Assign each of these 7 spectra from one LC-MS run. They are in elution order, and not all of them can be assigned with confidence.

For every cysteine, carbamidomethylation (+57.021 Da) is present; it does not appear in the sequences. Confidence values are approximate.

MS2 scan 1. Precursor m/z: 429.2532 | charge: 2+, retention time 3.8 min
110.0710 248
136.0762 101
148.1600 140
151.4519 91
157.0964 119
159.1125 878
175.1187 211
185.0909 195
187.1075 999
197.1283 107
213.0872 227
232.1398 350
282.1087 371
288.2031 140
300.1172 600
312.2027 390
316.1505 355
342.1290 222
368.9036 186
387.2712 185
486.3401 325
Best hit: none found

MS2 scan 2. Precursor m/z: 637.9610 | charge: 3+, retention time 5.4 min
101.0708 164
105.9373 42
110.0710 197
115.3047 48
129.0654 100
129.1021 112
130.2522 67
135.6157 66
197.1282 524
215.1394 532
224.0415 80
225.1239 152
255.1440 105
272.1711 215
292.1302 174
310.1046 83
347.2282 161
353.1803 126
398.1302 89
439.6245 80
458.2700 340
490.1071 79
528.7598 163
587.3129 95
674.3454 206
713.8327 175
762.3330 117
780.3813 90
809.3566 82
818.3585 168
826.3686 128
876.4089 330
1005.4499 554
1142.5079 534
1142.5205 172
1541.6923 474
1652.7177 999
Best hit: no peptide assigned

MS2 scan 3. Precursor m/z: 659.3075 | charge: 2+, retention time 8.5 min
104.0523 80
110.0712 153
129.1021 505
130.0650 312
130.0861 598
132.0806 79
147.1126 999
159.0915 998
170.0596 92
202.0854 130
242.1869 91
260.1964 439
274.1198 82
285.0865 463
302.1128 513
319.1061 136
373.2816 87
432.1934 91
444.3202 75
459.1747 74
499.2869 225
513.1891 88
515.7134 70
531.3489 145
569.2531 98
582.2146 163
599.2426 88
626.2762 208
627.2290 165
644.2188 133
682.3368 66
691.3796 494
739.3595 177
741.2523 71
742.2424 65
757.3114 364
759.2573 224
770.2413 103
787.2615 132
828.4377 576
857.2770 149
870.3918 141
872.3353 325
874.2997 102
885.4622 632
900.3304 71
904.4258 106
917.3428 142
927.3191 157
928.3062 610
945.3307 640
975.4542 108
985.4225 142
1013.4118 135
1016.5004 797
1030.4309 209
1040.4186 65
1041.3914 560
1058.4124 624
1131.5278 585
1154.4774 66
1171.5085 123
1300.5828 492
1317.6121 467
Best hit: WDMGHCSALIK (prob. 99%)
Chemical formula: C57H88N16O16S2; Share of listed intensity explained: 63%
Fragment ions:
147.1126,y1
159.0915,immonium W
1016.5004,y9
945.3307,b8
885.4622,y8
1058.4124,b9
130.0861,y1-17
1131.5278,y10
828.4377,y7
302.1128,b2
129.1021,y1-18
691.3796,y6
1317.6121,p
260.1964,y2
627.2290,b5
927.3191,b8-18
110.0712,immonium H
531.3489,y5
917.3428,a8
319.1061,internal-CSA
787.2615,b6
1171.5085,b10
874.2997,b7
242.1869,y2-18
432.1934,internal-CSAL
599.2426,a5
373.2816,y3
274.1198,a2
104.0523,immonium M
444.3202,y4
1040.4186,b9-18

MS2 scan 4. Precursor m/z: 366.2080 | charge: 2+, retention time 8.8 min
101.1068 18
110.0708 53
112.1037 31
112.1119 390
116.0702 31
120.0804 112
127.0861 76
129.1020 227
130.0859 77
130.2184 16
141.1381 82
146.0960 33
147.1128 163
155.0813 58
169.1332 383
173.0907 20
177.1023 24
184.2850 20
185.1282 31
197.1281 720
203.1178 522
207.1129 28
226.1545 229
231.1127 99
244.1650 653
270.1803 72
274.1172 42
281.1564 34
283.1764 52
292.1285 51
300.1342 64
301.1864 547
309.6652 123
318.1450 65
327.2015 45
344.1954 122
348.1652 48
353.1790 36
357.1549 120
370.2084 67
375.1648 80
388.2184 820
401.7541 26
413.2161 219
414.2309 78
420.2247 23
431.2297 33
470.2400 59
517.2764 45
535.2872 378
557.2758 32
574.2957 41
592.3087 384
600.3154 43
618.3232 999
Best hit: no confident match

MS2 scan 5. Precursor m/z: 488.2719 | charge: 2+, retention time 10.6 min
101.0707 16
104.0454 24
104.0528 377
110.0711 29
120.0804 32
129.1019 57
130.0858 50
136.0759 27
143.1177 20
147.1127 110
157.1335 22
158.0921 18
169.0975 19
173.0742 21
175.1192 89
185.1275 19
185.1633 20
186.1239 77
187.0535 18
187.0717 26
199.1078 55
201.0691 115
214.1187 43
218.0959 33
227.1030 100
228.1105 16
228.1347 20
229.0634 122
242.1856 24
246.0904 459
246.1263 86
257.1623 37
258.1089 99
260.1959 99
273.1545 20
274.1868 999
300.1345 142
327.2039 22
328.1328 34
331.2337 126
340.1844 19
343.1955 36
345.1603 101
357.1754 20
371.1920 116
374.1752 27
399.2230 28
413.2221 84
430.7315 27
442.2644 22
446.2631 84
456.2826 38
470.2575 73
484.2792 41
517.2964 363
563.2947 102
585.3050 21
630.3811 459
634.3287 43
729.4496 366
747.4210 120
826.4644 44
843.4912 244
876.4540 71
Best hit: unknown
A peptide near this m/z would explain some peaks: MNVLADALK (2+, m/z 487.77): y1 147.1127, b2 246.0904, y2 260.1959, y3 331.2337, b3 345.1603, y4 446.2631, y5 517.2964, y6 630.3811, y7 729.4496, y8 843.4912

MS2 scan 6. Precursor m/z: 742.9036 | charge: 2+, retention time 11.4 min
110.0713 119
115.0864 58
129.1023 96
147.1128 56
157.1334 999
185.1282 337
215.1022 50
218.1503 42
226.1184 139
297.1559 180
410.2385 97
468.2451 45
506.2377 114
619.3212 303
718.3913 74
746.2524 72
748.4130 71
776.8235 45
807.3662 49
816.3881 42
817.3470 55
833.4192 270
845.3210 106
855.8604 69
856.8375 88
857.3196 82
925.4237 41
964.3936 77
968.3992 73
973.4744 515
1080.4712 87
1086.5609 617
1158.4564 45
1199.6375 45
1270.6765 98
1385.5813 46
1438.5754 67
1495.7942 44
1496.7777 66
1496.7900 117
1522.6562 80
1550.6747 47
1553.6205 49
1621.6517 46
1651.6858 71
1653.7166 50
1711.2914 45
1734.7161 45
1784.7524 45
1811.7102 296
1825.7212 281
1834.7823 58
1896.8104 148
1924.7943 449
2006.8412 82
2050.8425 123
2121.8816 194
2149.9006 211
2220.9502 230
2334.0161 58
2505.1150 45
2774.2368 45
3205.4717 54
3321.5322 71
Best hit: unknown

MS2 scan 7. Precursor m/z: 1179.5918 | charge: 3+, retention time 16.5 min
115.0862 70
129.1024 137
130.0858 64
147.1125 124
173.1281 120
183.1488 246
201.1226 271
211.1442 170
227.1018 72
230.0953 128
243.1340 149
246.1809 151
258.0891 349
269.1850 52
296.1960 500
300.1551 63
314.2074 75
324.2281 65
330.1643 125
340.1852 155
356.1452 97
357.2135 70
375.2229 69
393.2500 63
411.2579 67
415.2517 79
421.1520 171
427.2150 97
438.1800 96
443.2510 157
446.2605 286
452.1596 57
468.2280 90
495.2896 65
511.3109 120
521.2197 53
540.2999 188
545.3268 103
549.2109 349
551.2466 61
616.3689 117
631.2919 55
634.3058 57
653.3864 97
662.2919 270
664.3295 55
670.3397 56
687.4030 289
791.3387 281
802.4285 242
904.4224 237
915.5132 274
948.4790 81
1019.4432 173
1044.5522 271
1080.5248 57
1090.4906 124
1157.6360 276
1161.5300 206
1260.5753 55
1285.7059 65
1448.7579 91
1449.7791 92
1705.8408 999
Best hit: unassigned

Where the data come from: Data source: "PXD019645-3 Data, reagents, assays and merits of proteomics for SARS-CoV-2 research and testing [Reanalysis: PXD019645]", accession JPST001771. The study provides deep proteomes of cell line models used in SARS-CoV-2 research (Calu-3, Caco-2, ACE2-transfected A549, Vero E6) and follows proteome changes upon SARS-CoV-2 infection of Vero E6 cells. It also builds spectral libraries for DIA and PRM assays of viral proteins. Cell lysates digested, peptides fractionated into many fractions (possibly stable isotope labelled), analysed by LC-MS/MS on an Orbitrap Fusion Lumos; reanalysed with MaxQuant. Conditions of this sample: material: cells. Proteolysis: trypsin. For these measurements the instrument was Orbitrap Fusion Lumos.